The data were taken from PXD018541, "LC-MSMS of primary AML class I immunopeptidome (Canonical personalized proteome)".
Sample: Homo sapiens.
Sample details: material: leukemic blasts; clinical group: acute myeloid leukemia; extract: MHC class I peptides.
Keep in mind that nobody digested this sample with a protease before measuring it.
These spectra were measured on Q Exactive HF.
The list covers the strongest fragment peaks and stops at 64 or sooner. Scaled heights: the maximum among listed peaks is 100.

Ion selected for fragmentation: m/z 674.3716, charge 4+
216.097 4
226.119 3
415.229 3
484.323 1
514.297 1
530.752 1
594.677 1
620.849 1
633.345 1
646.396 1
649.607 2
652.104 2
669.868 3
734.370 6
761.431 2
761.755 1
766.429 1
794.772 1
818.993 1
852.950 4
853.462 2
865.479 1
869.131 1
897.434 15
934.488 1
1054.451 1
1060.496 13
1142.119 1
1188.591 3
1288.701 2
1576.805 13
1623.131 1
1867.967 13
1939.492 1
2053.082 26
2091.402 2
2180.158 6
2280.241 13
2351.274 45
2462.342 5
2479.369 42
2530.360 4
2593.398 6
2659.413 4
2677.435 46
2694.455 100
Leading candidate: TNKAVKGKYKFLQKYYHRGAFF
P(correct): 99%
Other possibilities: none close
Precursor mass error: -0.8 ppm
Matched intensity: 79%
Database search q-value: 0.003
From protein: Microfibrillar-associated protein 1 (MFAP1, P55081)
Species: Homo sapiens
Measured neutral mass: 2693.457 Da
Order taken from the database: G7-K8, F11-Q13, H17-A20
Fragment assignments:
2694.455 prec
2351.274 y19
2479.369 y20
2053.082 y16
897.434 y7
1576.805 y12
1867.967 y14
1060.496 y8
2280.241 y18
734.370 y6
2593.398 y21
2462.342 y20-17
216.097 b2
852.950 y13(2+)
415.229 b4
1188.591 y9
669.868 prec-18(4+)
1288.701 y21-17(2+)
934.488 y14(2+)
530.752 y8(2+)
514.297 b5
794.772 b20(3+)